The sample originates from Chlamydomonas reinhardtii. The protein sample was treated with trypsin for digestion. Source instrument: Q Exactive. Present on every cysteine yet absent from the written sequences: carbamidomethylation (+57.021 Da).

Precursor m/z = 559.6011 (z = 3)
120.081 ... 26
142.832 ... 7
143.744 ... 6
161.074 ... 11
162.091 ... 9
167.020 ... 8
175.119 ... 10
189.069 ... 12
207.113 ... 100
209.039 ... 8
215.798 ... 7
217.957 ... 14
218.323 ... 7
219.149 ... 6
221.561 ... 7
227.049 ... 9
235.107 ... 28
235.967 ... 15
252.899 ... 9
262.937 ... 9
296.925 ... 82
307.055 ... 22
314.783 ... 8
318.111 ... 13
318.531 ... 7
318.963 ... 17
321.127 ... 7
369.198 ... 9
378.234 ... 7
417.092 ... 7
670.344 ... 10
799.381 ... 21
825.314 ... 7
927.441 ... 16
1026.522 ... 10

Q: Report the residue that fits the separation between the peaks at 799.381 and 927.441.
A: The observed gap, 128.060, agrees with the residue mass of glutamine (Q), 128.059.

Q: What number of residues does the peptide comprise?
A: Peptide length = 15 residues.

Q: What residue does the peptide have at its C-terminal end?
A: It is arginine (R).

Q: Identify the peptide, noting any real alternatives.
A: SFVGMEVQEAMVGHR, confident

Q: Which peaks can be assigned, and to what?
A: {"imm(F)": 120.081, "int(GM-CO)": 161.074, "y1": 175.119, "int(GM)": 189.069, "a2": 207.113, "b2": 235.107, "int(GME)": 318.111, "y3": 369.198, "y6": 670.344, "y7": 799.381, "y8": 927.441, "y9": 1026.522}

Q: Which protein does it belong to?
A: Small ribosomal subunit protein uS19c (CHLRE_08g375250v5, A0A2K3DHN0), residues 69 to 83.

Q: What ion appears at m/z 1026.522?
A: The ion observed at m/z 1026.522 is y9. It represents the last 9 residues (VQEAMVGHR), charge 1+.

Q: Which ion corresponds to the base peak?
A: Assignment for m/z 207.113: a2, i.e. the first 2 residues (SF), charge 1+, minus CO.

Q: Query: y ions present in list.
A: y1, y3, y6, y7, y8 and y9.